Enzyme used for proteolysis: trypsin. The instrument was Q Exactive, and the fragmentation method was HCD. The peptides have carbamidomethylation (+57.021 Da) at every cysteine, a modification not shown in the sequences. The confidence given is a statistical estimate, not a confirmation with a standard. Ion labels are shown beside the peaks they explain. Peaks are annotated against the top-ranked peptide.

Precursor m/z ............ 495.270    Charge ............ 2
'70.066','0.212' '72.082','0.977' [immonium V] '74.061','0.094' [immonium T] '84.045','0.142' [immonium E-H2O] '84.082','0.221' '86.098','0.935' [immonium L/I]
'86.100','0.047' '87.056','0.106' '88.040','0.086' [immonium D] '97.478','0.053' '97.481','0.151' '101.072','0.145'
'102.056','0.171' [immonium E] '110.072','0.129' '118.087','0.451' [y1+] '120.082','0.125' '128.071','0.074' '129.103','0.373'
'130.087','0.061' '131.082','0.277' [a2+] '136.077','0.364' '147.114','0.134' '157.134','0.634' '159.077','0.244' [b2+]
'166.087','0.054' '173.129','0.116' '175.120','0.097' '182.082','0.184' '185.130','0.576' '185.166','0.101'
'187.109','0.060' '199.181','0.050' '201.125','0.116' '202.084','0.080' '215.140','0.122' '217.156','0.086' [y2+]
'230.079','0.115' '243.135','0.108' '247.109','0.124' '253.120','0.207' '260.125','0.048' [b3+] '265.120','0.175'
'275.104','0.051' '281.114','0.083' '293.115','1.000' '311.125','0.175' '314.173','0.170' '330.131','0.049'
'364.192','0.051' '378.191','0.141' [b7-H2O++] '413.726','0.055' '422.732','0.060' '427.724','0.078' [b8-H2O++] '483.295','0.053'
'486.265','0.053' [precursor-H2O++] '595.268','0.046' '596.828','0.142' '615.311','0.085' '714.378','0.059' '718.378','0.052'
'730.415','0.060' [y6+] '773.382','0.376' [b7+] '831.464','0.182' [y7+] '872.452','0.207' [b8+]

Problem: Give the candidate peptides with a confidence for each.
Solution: SATLRDEVV (good, 90%)

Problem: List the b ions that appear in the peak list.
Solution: b2, b3, b7 and b8.

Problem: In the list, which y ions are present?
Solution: y1, y2, y6 and y7.